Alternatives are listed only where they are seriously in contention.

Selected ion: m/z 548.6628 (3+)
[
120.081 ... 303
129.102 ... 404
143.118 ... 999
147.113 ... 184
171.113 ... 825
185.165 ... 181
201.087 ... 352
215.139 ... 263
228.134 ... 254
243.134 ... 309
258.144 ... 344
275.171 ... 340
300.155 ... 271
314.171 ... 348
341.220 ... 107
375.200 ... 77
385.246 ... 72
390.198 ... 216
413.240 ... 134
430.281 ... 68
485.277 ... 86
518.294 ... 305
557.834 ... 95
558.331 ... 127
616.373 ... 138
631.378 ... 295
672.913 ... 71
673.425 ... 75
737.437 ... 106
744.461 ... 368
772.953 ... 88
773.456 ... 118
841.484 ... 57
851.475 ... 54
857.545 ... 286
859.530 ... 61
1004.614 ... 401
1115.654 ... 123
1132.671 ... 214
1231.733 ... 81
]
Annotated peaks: y1 +K = 147.113, y2 +Q = 275.171, y3 +D = 390.198, y4 +K = 518.294, y5 +I = 631.378, y6 +L = 744.461, y7 +L = 857.545, y8 +F = 1004.614, y9 +Q = 1132.671, y10 +V = 1231.733, y10++ = 616.373, y11++ +L = 672.913, y12++ +E = 737.437, y13++ +A = 772.953, b2 +VA = 171.113, b3 +E = 300.155, b4 +L = 413.240, y1-H2O = 129.102, y2-NH3 = 258.144, y9-NH3 = 1115.654, y9-H2O++ = 557.834, y9-NH3++ = 558.331, a2 = 143.118, a4 = 385.246, internal AE = 201.087, internal EL-CO = 215.139, internal VQ = 228.134, internal EL = 243.134, internal AEL = 314.171, internal LVQ = 341.220, internal VQF = 375.200, Imm-F = 120.081, y13++ isotope = 773.456
What it could be:
1) VAELVQFLLIKDQK (confidence 99%)
Modified residues: none | Share of listed intensity explained: 94% | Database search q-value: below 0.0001 | Protein match: Non-structural maintenance of chromosomes element 3 homolog (Nsmce3, Q9CPR8) | Position in protein: 63-76 | Residues whose order the peaks leave open: none

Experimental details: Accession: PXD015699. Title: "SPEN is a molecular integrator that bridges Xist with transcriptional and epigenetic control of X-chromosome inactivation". Species sampled: Mus musculus. Experimental condition: material: nuclear extract; extract: GFP-trap immunoprecipitate. The proteins underwent trypsin digestion. Tandem mass spectra were obtained on Q Exactive HF-X by means of HCD fragmentation.